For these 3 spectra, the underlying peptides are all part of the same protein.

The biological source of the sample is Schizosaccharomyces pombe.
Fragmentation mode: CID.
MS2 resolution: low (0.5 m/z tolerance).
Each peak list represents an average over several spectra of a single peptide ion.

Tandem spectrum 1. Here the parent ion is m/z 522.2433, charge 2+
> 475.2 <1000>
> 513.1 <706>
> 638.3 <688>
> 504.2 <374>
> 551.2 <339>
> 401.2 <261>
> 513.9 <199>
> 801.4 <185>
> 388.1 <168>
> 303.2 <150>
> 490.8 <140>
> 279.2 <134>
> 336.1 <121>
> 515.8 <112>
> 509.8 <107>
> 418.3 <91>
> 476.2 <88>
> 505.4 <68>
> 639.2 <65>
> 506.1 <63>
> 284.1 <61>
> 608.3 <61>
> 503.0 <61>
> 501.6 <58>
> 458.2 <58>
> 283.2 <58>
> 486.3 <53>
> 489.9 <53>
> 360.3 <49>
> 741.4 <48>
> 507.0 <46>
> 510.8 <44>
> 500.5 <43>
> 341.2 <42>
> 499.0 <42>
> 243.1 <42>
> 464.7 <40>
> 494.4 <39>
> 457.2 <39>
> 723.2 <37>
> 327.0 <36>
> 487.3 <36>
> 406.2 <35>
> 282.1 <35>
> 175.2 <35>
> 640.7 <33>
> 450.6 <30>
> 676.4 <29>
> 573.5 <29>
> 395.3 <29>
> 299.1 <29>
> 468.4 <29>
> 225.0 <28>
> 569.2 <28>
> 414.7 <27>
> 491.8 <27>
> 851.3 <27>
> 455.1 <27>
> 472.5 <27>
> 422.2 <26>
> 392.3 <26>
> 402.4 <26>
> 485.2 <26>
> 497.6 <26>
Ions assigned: y1 = 175.2; y2 = 303.2; y3 = 418.3; y4 = 475.2; y5 = 638.3; y6 = 801.4; b2 = 243.1; b3 = 406.2; b4 = 569.2; b6 = 741.4; y4-H2O = 457.2; b3-H2O = 388.1; b4-H2O = 551.2; b5-H2O = 608.3; b7-H2O = 851.3; y3-NH3 or y6++ = 401.2; precursor-H2O++ = 513.1; y4 isotope = 476.2; y5 isotope = 639.2
Ranked matches:
1. ELYYGDQR 0.99

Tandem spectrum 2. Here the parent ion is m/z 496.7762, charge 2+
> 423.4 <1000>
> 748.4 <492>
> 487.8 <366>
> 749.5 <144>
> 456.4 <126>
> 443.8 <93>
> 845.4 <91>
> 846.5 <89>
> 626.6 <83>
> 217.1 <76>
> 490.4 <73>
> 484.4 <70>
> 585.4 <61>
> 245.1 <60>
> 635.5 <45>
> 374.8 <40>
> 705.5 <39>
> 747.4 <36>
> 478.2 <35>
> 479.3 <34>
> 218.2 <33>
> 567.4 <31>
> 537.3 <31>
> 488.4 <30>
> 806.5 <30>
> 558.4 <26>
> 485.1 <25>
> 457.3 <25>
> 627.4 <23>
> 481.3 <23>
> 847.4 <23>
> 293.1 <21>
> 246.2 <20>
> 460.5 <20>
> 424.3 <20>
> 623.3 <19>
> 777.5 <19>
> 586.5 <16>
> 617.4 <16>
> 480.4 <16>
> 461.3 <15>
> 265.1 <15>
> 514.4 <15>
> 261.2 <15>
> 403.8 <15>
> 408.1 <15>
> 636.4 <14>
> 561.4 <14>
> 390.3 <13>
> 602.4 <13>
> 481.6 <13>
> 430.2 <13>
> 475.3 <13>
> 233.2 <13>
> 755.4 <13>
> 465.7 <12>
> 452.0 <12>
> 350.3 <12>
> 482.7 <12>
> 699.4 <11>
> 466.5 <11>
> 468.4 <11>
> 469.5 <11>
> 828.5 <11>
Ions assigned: y2 = 246.2; y4 = 456.4; y5 = 585.4; y6 = 748.4; y6++ = 374.8; y7 = 845.4; y7++ = 423.4; b2 = 245.1; b4 = 537.3; b6 = 747.4; b7 = 846.5; y5-H2O = 567.4; a2 = 217.1; precursor-H2O++ = 487.8; y4 isotope = 457.3; y5 isotope = 586.5; y6 isotope = 749.5; b7 isotope = 847.4
Ranked matches:
1. FPYEPIVK 0.99

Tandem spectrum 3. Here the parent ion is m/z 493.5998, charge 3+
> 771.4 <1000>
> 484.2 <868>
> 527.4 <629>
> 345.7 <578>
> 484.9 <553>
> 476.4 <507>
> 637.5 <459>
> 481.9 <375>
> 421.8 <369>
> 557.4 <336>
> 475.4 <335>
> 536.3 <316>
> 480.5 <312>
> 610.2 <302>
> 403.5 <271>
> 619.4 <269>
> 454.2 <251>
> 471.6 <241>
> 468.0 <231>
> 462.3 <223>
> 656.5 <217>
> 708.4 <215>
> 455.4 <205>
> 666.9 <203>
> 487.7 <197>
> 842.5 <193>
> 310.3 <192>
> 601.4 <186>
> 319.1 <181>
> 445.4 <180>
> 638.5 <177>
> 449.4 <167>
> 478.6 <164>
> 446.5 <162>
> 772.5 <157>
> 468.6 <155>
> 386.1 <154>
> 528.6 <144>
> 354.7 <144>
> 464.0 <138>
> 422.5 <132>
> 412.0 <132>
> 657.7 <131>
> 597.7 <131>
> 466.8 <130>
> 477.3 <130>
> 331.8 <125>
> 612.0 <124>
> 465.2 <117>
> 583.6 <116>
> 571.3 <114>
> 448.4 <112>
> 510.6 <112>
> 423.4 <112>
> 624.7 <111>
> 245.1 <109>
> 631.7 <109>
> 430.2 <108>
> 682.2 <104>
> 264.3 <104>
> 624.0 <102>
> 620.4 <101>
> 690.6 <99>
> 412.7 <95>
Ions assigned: y5 = 527.4; y6 = 656.5; y7 = 771.4; y8 = 842.5; y8++ = 421.8; b5 = 536.3; b6 = 637.5; b7 = 708.4; b7++ = 354.7; b12++ = 610.2; b13++ = 666.9; b6-H2O = 619.4; b7-H2O++ = 345.7; y5 isotope = 528.6; b6-H2O isotope = 620.4; b6 isotope = 638.5; y7 isotope = 772.5
Ranked matches:
1. HGVELTADEPGLLK 0.99

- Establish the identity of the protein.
  Large ribosomal subunit protein uL15m (mrpl10, Q9Y7M5).

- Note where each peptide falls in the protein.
  HGVELTADEPGLLK (145-158), ELYYGDQR (237-244), FPYEPIVK (245-252).

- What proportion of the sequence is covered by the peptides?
  12% of the protein: 30 of 254 residues.